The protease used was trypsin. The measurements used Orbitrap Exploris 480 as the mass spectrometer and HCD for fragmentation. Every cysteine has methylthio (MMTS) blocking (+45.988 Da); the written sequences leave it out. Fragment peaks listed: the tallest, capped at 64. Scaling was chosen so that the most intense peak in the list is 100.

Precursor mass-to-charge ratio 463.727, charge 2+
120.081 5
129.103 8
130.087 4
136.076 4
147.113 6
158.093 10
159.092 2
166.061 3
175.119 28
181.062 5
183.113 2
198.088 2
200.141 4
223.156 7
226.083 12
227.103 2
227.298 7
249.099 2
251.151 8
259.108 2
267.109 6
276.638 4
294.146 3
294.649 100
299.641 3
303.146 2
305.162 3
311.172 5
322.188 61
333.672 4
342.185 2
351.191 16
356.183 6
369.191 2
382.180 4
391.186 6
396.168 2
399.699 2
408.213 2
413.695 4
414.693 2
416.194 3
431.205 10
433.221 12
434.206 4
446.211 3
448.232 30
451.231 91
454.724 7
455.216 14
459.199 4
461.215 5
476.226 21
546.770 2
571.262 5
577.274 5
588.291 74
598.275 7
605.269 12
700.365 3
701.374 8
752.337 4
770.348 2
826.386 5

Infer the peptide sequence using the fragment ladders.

The precursor has m/z 463.727 and charge 2+, which gives a neutral mass of 925.439 Da.

The y-ion series, read from the C-terminus, with a start of 19.018 (water plus a proton):
y1 175.119: +156.101 = R
y2 322.188: +147.069 = F
y3 451.231: +129.043 = E
y4 588.291: +137.060 = H
y5 701.374: +113.083 = L/I
From the last y ion to the whole peptide (MH+): 225.07 = an open gap

Reading the b ions from the N-terminus, with a proton (1.007) as the start:
b? 226.083: +225.076 = an open gap
b? 476.226: +250.143 = a gap, perhaps H + L/I
b? 605.269: +129.043 = E
b? 752.337: +147.068 = F
From the last b ion to the whole peptide (MH+, less water): 156.10 = R

What the steps support is <225.076>LHEFR; they leave the rest open. L stands for leucine or isoleucine, which have the same mass.

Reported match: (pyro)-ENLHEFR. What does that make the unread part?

- (pyro)-EN: calculated 225.075, observed 225.076
The whole peptide comes to 925.441 Da, against 925.439 measured.

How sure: 90%
What each peak is: [(120.08, "imm. F"), (158.09, "y1-NH3"), (175.12, "y1"), (198.09, "a2"), (223.16, "int. LH-CO"), (226.08, "b2"), (249.10, "int. HE-H2O"), (251.15, "int. LH"), (267.11, "int. HE"), (294.65, "y4 2+"), (305.16, "y2-NH3"), (311.17, "a3"), (322.19, "y2"), (342.19, "y5-H2O 2+"), (351.19, "y5 2+"), (399.70, "y6-NH3 2+"), (408.21, "y6 2+"), (433.22, "y3-H2O"), (434.21, "y3-NH3"), (448.23, "a4"), (451.23, "y3"), (454.72, "prec-H2O 2+"), (455.22, "prec-NH3 2+"), (459.20, "b4-NH3"), (476.23, "b4"), (571.26, "y4-NH3"), (577.27, "a5"), (588.29, "y4"), (605.27, "b5"), (701.37, "y5"), (752.34, "b6")]